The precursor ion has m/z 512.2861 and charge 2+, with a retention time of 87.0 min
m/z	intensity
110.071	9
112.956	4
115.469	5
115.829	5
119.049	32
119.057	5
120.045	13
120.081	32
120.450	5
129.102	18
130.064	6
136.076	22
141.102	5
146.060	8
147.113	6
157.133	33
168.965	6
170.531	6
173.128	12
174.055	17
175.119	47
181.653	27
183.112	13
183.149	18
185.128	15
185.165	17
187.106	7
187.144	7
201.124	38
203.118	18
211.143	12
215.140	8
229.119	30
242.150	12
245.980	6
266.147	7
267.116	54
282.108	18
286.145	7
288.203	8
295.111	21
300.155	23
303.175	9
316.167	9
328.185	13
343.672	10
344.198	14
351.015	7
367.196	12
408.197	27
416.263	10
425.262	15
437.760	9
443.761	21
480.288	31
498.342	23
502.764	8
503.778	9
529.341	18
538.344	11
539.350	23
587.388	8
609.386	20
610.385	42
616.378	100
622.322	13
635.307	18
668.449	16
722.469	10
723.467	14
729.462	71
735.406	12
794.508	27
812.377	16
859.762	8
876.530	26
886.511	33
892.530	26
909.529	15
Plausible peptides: {"M[Oxidation]FLSLIQR": "99%"}
Cleavages seen: 7 of 7; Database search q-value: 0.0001; Protein match: FAD-containing monooxygenase EthA (ethA, P9WNF9); Species: Mycobacterium tuberculosis; Measured neutral mass: 1022.558 Da; Residues the ladder does not order: none
Interpreted peaks: 175.119 y1, 303.175 y2, 416.263 y3, 529.341 y4, 616.378 y5, 729.462 y6, 876.530 y7, 295.111 b2, 408.197 b3, 344.198 b3-CH4SO, 267.116 a2, 480.288 parent-CH4SO²⁺, 503.778 parent-NH3²⁺, 120.081 imm(F)
Probably co-isolated: LDALALLHR, 2+, precursor 511.31. Ions: 229.119 b2, 300.155 b3, 425.262 y3, 538.344 y4, 609.386 y5, 722.469 y6

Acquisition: Sample species: Mycobacterium tuberculosis H37Rv. Protease used: trypsin. Recorded on Orbitrap Eclipse.